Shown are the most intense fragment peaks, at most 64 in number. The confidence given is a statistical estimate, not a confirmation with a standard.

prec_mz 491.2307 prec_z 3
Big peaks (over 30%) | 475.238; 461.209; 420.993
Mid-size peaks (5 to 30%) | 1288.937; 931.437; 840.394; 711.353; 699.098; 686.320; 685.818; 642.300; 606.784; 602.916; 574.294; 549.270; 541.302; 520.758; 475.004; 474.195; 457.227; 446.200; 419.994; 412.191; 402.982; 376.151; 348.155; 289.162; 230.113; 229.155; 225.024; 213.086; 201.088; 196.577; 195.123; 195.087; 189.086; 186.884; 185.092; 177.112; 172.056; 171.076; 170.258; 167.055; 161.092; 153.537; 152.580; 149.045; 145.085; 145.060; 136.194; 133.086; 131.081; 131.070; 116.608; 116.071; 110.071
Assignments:
- 289.16: y(2) +NR
- 145.09: y(2)^2+
- 461.21: y(4) +GD
- 574.29: y(5) +L
- 711.35: y(6) +H
- 840.39: y(7) +E
- 520.76: y(9)^2+ +SI
- 549.27: y(10)^2+ +G
- 606.78: y(11)^2+ +D
- 642.30: y(12)^2+ +A
- 685.82: y(13)^2+ +S
- 189.09: b(2) +TS
- 412.19: y(7)-NH3^2+
- 171.08: b(2)-H2O
- 161.09: a(2)
- 110.07: immonium H
- 686.32: y(13)^2+ M+1
Candidate peptides:
1. TSADGSIEHLGDNR - 0.99
PTMs: none | Precursor mass error: +0.3 ppm | Explained intensity: 37% | Bonds covered: 10 of 13 | Measured neutral mass: 1470.670 Da

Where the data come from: Proteolysis: trypsin.